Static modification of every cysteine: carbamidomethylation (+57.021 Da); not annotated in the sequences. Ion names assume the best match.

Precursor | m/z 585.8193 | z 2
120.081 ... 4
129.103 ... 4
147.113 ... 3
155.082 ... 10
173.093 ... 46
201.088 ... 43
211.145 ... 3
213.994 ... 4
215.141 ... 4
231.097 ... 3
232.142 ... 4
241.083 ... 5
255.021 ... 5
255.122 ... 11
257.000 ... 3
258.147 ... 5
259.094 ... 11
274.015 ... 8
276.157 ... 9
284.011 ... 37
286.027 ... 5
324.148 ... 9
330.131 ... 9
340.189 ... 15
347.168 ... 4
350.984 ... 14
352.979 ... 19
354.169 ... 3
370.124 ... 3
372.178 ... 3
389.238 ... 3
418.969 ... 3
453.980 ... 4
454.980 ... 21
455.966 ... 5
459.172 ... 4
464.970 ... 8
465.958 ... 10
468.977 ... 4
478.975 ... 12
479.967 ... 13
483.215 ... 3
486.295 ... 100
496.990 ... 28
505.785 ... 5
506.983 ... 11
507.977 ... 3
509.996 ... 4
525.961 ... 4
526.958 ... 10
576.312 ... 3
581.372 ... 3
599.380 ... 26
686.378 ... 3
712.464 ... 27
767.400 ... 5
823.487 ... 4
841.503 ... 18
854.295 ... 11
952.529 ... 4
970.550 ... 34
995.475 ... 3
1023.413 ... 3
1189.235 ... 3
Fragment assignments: 129.103 y1-H2O, 147.113 y1, 173.093 a2, 201.088 b2, 211.145 internal LP, 231.097 internal EE-CO, 241.083 internal EE-H2O, 258.147 y2-H2O, 259.094 internal EE, 276.157 y2, 330.131 b3, 340.189 internal PLE, 354.169 internal EEL-H2O, 372.178 internal EEL, 389.238 y3, 459.172 b4, 486.295 y4, 581.372 y5-H2O, 599.380 y5, 712.464 y6, 841.503 y7, 970.550 y8
Peptide matches: {"AEEELLPLEK": "very strong"}
Modified residues: none; Elemental formula: C52H87N11O19; Calculated monoisotopic mass: 1169.6180 Da; Mass error: +5.2 ppm; Share of listed intensity explained: 54%; Cleavages seen: 8 of 9; Protein match: tRNA (guanine(27)-N(2))-dimethyltransferase (TRMT1L, Q7Z2T5); Location: 5-14; Taxon: Homo sapiens

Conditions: Sample from Homo sapiens. Fragmentation | HCD.